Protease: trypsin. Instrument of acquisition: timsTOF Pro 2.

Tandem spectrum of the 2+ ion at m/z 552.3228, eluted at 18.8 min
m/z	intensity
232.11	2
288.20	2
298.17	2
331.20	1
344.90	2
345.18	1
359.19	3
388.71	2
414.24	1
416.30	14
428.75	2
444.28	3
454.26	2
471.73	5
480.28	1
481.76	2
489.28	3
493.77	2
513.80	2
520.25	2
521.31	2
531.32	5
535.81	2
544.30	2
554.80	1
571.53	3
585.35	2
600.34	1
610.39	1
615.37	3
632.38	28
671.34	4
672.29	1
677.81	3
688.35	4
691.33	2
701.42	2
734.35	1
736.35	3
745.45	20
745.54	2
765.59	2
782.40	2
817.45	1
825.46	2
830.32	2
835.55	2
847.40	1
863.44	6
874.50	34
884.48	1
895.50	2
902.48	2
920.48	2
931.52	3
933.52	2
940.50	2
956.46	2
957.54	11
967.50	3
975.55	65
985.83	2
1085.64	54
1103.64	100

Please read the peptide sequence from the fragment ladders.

The precursor ion at m/z 552.3228 carries charge 2+, so its neutral mass is 1102.631 Da.

y ladder, starting at 19.018 for water plus a proton, read from the C-terminus:
y2 288.20: +269.18 = a gap that could be L/I + R
y3 416.30: +128.10 = K
y4 531.32: +115.02 = D
y5 632.38: +101.06 = T
y6 745.45: +113.07 = L/I
y7 874.50: +129.05 = E
y8 975.55: +101.05 = T
Gap between the last y ion and the whole peptide (MH+): 128.09 = K

Reading from the N-terminal end, the b series starts at a proton (1.007):
b? 359.19: +358.18 = a stretch of undetermined residues
b? 688.35: +329.16 = a stretch of undetermined residues
How far from the last b ion to MH+ minus water? 397.28 = a stretch of undetermined residues

These singly charged ions give only part of the sequence: KTELTDK[269.18 Da]. Leu and Ile weigh the same, so both are written L.

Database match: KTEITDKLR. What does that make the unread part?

Gap 269.18 -> LR (269.185)
Calculated mass 1102.635 Da; observed 1102.631 Da.

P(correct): 0.99
Assignments: 288.20 = y2; 331.20 = a3; 345.18 = int(TDK); 359.19 = b3; 416.30 = y3; 428.75 = y7-18^2+; 454.26 = b4-18; 531.32 = y4; 632.38 = y5; 688.35 = b6; 745.45 = y6; 874.50 = y7; 957.54 = y8-18; 975.55 = y8; 1103.64 = prec